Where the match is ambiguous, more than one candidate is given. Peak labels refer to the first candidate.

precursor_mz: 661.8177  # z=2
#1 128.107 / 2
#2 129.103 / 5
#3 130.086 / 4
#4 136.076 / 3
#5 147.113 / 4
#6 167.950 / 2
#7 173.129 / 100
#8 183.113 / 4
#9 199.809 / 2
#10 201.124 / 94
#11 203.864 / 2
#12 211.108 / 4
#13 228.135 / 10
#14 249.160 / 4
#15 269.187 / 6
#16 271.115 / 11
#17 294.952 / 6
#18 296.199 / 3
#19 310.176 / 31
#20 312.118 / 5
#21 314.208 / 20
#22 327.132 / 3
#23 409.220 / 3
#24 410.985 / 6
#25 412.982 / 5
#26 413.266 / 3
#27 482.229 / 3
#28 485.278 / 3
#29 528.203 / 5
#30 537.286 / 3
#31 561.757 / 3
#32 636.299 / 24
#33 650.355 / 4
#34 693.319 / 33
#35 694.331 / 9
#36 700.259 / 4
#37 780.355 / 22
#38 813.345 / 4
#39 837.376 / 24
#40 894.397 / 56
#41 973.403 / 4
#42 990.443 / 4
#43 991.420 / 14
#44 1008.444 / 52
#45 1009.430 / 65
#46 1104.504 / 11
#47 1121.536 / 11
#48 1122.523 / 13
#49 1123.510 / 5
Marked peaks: y1-H2O (129.103) | y1-NH3 (130.086) | immonium Y (136.076) | y1 (147.113) | a2 (173.129) | b2-H2O (183.113) | b2 (201.124) | b3-H2O (296.199) | y2 (310.176) | b3 (314.208) | PGGD internal (327.132) | y4 (482.229) | y12^2 (561.757) | y6 (636.299) | y7 (693.319) | y8 (780.355) | y9 (837.376) | y10 (894.397) | y11-H2O (991.420) | y11 (1009.430) | y12-H2O (1104.504)
Suggested sequence: SLLN[Deamidated]GGSGPGGDYK (confidence 0.98)
Calculated monoisotopic mass: 1321.6150 Da | Precursor mass error: +4.4 ppm | Cleavages seen: 10 of 13 | Precursor neutral mass: 1321.621 Da

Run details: Sample from Homo sapiens. Precursor fragmentation: HCD.